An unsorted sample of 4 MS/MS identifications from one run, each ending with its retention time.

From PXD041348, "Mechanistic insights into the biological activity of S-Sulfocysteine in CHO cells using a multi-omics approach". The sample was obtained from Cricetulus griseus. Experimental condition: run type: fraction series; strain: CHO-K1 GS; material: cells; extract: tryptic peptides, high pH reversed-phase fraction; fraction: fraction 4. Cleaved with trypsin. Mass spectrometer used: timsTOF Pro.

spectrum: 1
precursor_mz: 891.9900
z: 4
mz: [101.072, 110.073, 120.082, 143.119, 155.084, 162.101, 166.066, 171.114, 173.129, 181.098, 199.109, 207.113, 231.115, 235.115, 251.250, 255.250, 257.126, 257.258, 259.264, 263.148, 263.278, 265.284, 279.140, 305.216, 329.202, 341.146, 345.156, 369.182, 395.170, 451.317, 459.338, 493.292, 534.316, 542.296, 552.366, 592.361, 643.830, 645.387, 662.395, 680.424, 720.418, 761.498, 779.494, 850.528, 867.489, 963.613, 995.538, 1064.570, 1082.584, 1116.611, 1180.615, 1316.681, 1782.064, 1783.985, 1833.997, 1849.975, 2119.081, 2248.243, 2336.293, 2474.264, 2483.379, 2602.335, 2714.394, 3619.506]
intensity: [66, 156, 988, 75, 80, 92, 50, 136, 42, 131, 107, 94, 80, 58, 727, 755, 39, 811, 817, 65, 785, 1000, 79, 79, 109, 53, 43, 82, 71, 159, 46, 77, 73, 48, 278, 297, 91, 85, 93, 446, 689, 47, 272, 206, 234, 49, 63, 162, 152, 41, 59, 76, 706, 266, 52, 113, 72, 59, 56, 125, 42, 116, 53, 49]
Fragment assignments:
101.072,imm(Q)
110.073,imm(H)
120.082,imm(F)
305.216,whole tag
451.317,y1
493.292,b2
552.366,y2
592.361,b3
680.424,y3
720.418,b4
779.494,y4
850.528,y5
867.489,b5
963.613,y6
995.538,b6
1064.570,b7-H2O
1082.584,b7
1116.611,y18-NH3++
1180.615,b19++
1316.681,b9
1849.975,b14
2119.081,b17
2336.293,y19
2474.264,b20
2483.379,y20
2602.335,b21
Candidate sequences:
  (+304.21)-TSVQFQSFSPTVVHPGDLQNQLAVQTK(+304.21) | 0.99
Recorded at 130.9 min

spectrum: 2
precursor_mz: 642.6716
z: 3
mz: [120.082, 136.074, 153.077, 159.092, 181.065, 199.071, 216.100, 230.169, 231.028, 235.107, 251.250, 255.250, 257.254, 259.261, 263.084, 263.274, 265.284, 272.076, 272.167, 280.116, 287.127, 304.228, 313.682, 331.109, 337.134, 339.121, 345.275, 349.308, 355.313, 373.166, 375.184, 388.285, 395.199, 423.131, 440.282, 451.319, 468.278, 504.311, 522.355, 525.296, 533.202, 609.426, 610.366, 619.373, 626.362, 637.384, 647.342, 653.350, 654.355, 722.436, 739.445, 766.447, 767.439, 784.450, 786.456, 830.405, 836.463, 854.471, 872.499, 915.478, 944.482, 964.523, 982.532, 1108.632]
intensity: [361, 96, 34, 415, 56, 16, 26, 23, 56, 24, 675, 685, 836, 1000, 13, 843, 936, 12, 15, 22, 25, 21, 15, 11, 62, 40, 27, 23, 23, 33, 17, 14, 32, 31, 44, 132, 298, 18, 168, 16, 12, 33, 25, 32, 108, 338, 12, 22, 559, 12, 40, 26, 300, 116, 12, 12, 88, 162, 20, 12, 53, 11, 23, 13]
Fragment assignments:
120.082,imm(F)
136.074,imm(Y)
159.092,imm(W)
423.131,internal C(+57.02)FD
440.282,a1
451.319,y1
468.278,b1
522.355,y2
619.373,y3-H2O
626.362,a2
637.384,y3
654.355,b2
739.445,a3
766.447,y4-H2O
767.439,b3
784.450,y4
836.463,b4-H2O
854.471,b4
944.482,y5
964.523,b5-H2O
982.532,b5
Candidate sequences:
  (+304.21)-YWLSQC(+57.02)FDAK(+304.21) | 0.99
Recorded at 126.1 min

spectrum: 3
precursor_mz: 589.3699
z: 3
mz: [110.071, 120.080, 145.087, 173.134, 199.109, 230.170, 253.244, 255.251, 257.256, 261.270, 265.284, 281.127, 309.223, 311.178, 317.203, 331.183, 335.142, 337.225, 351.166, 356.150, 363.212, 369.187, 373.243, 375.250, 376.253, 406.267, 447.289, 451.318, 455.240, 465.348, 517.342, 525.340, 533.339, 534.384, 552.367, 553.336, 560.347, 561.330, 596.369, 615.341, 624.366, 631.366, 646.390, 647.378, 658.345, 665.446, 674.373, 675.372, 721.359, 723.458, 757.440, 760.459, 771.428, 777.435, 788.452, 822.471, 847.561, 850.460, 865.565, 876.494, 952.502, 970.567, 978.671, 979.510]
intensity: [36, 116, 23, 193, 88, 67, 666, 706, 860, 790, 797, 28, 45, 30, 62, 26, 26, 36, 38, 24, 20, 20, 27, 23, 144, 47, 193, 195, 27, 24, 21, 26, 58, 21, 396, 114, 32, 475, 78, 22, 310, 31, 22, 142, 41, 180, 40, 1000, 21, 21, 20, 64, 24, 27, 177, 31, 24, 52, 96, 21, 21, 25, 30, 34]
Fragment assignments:
376.253,b1
447.289,b2
451.318,y1
533.339,a3
552.367,y2
561.330,b3
647.378,a4
658.345,b4-NH3
665.446,y3
675.372,b4
760.459,a5
771.428,b5-NH3
788.452,b5
847.561,y5-H2O
865.565,y5
970.567,b7-H2O
Candidate sequences:
  (+304.21)-AANNILSLLTK(+304.21) | 0.99
Recorded at 154.6 min

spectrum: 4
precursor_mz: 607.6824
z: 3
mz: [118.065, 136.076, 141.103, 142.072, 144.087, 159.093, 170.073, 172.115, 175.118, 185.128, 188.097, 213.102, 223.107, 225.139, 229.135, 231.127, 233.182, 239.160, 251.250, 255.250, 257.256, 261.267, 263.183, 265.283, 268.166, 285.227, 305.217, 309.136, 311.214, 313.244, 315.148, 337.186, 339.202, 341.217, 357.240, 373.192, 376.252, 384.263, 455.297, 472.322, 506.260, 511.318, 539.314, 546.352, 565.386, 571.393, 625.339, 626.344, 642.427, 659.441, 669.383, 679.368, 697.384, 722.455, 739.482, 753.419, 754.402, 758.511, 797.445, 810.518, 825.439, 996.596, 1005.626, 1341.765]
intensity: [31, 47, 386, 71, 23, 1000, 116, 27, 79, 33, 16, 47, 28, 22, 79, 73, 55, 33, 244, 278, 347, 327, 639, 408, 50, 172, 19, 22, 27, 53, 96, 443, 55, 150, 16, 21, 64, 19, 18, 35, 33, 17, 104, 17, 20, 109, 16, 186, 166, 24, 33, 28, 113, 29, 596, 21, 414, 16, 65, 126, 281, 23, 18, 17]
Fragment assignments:
136.076,imm(Y)
159.093,imm(W)
175.118,y1
185.128,internal AL
268.166,internal PAV
339.202,internal APAV
376.252,b1
384.263,y3-NH3
455.297,y4-NH3
472.322,y4
511.318,a2
539.314,b2
571.393,y5
626.344,b3
642.427,y6
669.383,a4
679.368,b4-H2O
697.384,b4
722.455,y7-NH3
739.482,y7
754.402,b5
797.445,a6
810.518,y8
825.439,b6
996.596,y9
Candidate sequences:
  (+304.21)-AYSAGAWAPAVALLR | 0.99
Recorded at 145.3 min